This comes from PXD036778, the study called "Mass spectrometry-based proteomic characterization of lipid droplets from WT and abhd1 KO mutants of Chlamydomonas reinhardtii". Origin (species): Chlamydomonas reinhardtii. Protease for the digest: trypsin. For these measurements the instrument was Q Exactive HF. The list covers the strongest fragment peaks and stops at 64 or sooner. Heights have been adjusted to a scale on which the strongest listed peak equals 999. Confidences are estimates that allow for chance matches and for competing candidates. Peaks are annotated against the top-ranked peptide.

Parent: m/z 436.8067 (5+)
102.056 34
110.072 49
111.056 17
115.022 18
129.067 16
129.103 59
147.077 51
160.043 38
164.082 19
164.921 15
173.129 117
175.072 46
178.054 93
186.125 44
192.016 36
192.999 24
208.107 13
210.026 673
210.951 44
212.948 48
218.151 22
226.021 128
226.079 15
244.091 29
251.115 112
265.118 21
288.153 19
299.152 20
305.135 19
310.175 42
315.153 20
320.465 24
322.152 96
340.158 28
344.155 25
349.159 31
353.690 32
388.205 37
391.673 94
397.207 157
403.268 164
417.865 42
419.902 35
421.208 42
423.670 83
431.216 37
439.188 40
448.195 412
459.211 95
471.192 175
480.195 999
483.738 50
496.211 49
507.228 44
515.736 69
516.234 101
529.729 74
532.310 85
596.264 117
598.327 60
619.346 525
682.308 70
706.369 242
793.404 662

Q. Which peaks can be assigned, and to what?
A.
ion	m/z
y2+ +AK	218.151
y4+ +GK	403.268
y5+ +E	532.310
y6+ +S	619.346
y6++	310.175
y7+ +S	706.369
y7++	353.690
y8+ +S	793.404
y8++	397.207
b2+ +(+42.01)-AH	251.115
b3+ +A	322.152
b4+ +H	459.211
b5+ +H	596.264
b6++ +T	349.159
b8++ +M(+15.99)D	480.195
b8+++	320.465
b9++ +V	529.729
y1-H2O+	129.103
y8-H2O++	388.205
b6-H2O++	340.158
b8-H2O++	471.192
a4+	431.216
internal-SS-CO	147.077
internal-SS	175.072
internal-GK	186.125
imm. E	102.056
imm. H	110.072

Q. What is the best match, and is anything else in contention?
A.
* (+42.01)-AHAHHTM(+15.99)DVESLSSSEGKAK, confident

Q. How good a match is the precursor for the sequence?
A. By calculation the m/z is 436.8066, which means an error of +0.3 ppm.

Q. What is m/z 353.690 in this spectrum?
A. m/z 353.690: y7++, the last 7 residues (SSEGKAK), charge 2+.

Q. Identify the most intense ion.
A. At m/z 480.195 the ion is b8++, which denotes the first 8 residues (AHAHHTMD), charge 2+.